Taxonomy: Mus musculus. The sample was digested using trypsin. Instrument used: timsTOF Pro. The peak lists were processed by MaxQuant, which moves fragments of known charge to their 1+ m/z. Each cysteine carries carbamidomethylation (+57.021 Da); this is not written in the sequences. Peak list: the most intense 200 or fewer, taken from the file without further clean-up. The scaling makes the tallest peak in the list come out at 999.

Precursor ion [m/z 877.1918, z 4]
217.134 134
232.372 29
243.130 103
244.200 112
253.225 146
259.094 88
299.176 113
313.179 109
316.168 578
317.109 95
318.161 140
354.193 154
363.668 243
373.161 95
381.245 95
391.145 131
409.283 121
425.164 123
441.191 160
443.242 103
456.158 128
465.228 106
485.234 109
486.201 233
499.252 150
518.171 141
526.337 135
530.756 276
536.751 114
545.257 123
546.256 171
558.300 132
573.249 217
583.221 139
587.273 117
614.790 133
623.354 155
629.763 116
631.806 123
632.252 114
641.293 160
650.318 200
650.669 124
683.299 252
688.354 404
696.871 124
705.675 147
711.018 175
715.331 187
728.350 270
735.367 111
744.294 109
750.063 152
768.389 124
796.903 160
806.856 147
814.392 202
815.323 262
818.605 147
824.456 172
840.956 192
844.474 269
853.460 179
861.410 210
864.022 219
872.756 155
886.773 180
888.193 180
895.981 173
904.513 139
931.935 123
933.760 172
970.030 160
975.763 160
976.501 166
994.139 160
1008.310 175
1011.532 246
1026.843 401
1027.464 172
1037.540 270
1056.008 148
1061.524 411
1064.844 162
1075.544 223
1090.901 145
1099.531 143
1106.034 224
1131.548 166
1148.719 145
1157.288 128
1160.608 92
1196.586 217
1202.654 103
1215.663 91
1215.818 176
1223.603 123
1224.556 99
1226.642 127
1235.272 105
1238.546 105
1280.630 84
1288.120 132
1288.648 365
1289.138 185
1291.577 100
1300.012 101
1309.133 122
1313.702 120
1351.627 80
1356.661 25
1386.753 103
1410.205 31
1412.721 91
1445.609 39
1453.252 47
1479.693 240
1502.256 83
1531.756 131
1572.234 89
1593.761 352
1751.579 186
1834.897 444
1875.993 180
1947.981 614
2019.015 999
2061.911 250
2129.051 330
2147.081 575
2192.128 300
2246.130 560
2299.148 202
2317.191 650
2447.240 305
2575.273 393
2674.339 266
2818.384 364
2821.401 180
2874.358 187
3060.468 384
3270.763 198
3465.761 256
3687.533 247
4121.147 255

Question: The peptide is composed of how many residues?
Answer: 31 residues.

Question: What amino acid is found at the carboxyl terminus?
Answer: R (arginine).

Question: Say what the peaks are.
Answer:
316.168,b3
546.256,y9^2+
614.790,y10^2+
688.354,b6
728.350,b7-17
796.903,y13^2+
814.392,b8-18
861.410,y14^2+
976.501,y8
1223.603,y21^2+
1288.120,y22^2+
1479.693,y12
1834.897,y15
1947.981,y16
2019.015,y17
2129.051,y18-18
2147.081,y18
2246.130,y19
2299.148,y20-18
2317.191,y20
2575.273,y22
2674.339,y23
2818.384,y25
3060.468,y27-17

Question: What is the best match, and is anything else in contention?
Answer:
  MALIQMGSVEEAVQALIELHNHDLGEN(+0.98)HHLR, probability 85%
  other, probability 15%

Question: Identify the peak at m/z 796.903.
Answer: For m/z 796.903, the assignment is y13^2+: the last 13 residues (LHNHDLGENHHLR), charge 2+.

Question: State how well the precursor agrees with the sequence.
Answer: The error is +4.0 ppm, given a calculated m/z of 877.1883.

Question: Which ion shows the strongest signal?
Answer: m/z 2019.015 represents y17, namely the last 17 residues (ALIELHNHDLGENHHLR), charge 1+.